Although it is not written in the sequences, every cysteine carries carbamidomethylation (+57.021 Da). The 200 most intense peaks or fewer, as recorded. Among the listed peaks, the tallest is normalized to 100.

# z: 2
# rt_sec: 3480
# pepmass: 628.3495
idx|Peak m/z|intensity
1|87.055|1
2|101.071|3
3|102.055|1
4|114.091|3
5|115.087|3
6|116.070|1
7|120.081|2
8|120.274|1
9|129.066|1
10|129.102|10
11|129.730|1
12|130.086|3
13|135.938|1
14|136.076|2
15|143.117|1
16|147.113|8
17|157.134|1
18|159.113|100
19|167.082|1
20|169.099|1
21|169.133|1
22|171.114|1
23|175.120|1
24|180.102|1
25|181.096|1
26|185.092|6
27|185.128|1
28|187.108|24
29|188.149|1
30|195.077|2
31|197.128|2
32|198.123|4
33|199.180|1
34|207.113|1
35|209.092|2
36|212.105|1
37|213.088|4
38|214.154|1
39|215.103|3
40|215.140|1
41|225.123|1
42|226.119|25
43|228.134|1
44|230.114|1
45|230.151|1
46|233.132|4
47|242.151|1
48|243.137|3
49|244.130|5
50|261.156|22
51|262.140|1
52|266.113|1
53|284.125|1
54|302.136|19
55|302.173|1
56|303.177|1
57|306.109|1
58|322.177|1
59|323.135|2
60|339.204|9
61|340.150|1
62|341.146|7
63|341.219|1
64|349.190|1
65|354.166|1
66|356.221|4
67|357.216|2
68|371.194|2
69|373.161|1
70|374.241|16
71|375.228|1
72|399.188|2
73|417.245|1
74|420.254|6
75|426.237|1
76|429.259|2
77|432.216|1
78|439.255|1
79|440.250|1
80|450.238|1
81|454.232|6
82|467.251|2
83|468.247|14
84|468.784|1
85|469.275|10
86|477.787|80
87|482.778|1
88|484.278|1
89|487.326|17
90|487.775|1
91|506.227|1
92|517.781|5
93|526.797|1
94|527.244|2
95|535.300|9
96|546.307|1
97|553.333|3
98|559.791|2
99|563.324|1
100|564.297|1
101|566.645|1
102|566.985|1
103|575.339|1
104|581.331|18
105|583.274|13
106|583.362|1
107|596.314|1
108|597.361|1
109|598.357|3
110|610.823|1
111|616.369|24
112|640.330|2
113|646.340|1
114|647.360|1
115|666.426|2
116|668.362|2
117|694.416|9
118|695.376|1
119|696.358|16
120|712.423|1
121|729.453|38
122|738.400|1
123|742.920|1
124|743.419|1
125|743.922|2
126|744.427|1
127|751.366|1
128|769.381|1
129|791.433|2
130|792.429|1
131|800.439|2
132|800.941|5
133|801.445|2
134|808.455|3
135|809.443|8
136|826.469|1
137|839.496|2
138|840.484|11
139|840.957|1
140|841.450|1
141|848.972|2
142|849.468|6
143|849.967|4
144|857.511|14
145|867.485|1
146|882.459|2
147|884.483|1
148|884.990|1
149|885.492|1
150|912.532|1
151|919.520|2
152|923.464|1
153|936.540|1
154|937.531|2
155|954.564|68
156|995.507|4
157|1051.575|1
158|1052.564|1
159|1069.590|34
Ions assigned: 147.113 = y1+ +K | 261.156 = y2+ +N | 374.241 = y3+ +I | 487.326 = y4+ +I | 616.369 = y5+ +E | 729.453 = y6+ +L | 857.511 = y7+ +Q | 429.259 = y7++ | 954.564 = y8+ +P | 477.787 = y8++ | 1069.590 = y9+ +D | 535.300 = y9++ | 187.108 = b2+ +SV | 302.136 = b3+ +D | 399.188 = b4+ +P | 527.244 = b5+ +Q | 640.330 = b6+ +L | 769.381 = b7+ +E | 882.459 = b8+ +I | 129.102 = y1-H2O+ | 130.086 = y1-NH3+ | 244.130 = y2-NH3+ | 357.216 = y3-NH3+ | 598.357 = y5-H2O+ | 712.423 = y6-NH3+ | 356.221 = y6-H2O++ | 839.496 = y7-H2O+ | 840.484 = y7-NH3+ | 420.254 = y7-H2O++ | 937.531 = y8-NH3+ | 468.784 = y8-H2O++ | 469.275 = y8-NH3++ | 1051.575 = y9-H2O+ | 1052.564 = y9-NH3+ | 169.099 = b2-H2O+ | 284.125 = b3-H2O+ | 751.366 = b7-H2O+ | 159.113 = a2+ | 371.194 = a4+ | 185.092 = DP-CO internal | 198.123 = PQ-CO internal | 213.088 = DP internal | 214.154 = QL-CO internal | 215.103 = VD internal | 226.119 = PQ internal | 228.134 = IN internal | 242.151 = QL internal | 339.204 = PQL internal | 341.146 = DPQ internal | 341.219 = IIN internal | 454.232 = DPQL internal | 468.247 = PQLE internal | 484.278 = QLEI internal | 581.331 = PQLEI internal | 694.416 = PQLEII internal | 87.055 = imm N | 101.071 = imm Q | 102.055 = imm E
Match: SVDPQLEIINK, 99%
Calculated monoisotopic mass: 1254.6820 Da
Intensity explained: 79%
From protein: D-glycerate 3-kinase, chloroplastic (KIW84_058247, A0A9D4X5U6)
Location: 332-342
Precursor neutral mass: 1254.684 Da
Residues whose order the peaks leave open: S1-V2

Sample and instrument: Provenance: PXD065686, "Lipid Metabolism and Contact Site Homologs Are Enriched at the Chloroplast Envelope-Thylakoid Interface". Source species: Lathyrus oleraceus. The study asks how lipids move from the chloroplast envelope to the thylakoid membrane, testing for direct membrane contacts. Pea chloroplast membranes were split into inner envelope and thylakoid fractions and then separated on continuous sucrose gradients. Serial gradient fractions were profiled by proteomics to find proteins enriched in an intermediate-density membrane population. Sample conditions: material: chloroplast membrane fraction; extract: sucrose gradient membrane fraction, in-gel tryptic digest. Protease: trypsin. The peptides were measured on Orbitrap Eclipse.